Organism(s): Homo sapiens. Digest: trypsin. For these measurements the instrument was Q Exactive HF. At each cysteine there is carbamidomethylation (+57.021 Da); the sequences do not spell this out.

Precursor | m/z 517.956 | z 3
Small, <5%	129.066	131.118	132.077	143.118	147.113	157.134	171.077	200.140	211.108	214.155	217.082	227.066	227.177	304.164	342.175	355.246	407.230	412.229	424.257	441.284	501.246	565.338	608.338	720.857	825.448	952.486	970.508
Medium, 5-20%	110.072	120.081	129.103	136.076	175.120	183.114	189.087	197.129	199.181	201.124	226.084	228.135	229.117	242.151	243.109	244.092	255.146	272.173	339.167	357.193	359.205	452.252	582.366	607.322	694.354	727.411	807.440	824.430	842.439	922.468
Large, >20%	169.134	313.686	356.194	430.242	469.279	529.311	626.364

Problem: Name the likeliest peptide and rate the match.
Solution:
- INQLLQDTPVASPR (0.99)

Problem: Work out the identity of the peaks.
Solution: 626.36 (y6); 430.24 (y4); 356.19 (b3); 313.69 (y6 2+); 529.31 (y5); 169.13 (int(PV-CO)); 469.28 (b4); 243.11 (int(NQ)); 175.12 (y1); 197.13 (int(PV)); 255.15 (y2-NH3); 242.15 (int(QL)); 228.14 (b2); 842.44 (y8); 359.21 (y3); 807.44 (b7-H2O); 244.09 (int(QD)); 727.41 (y7); 582.37 (b5); 452.25 (b4-NH3); 272.17 (y2); 339.17 (b3-NH3); 824.43 (y8-H2O); 199.18 (int(LL-CO)); 189.09 (int(DT-CO)); 214.16 (int(QL-CO)); 412.23 (y4-H2O); 825.45 (b7); 565.34 (b5-NH3); 211.11 (b2-NH3); 952.49 (y9-H2O); 227.18 (int(LL)); 200.14 (a2); 342.18 (y3-NH3); 217.08 (int(DT)); 441.28 (a4)

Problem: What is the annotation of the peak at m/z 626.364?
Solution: At m/z 626.364: y6, corresponding to the last 6 residues (PVASPR), charge 1+.